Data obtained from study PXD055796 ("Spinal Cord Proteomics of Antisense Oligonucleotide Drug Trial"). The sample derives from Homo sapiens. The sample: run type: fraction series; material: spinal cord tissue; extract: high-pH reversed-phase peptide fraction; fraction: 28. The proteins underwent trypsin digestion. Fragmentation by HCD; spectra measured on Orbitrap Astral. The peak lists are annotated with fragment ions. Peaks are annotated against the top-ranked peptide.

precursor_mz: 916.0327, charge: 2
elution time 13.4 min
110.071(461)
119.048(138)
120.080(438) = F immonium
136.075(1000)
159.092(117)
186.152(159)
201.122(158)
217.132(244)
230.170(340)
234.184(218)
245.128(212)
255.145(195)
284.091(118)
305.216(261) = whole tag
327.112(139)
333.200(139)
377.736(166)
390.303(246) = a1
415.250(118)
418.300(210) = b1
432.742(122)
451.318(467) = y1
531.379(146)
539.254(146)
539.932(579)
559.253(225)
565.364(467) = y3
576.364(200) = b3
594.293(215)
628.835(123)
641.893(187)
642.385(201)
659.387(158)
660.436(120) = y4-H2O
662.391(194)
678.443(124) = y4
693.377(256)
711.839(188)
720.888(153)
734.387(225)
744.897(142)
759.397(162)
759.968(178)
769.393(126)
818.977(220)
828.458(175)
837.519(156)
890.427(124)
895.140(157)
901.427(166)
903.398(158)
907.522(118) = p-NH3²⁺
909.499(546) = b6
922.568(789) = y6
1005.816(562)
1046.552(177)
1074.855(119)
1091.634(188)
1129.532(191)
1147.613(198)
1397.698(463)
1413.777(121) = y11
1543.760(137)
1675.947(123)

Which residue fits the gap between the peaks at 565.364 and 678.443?
Peak-to-peak difference 113.079; matches leucine or isoleucine (L/I), residue mass 113.084.

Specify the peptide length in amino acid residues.
It has 12 residues.

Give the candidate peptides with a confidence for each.
1. (tmtpro)-LGTAFDPFLGGK(tmtpro) [0.99]

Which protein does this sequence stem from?
Heat shock protein 105 kDa (HSPH1, Q92598), residues 223 to 234.

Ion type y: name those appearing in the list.
y1, y3, y4, y6 and y11.

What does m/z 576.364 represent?
The signal at m/z 576.364 corresponds to b3, namely the first 3 residues (LGT), charge 1+.

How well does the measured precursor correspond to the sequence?
Calculation gives m/z 916.0341, hence an error of -1.5 ppm.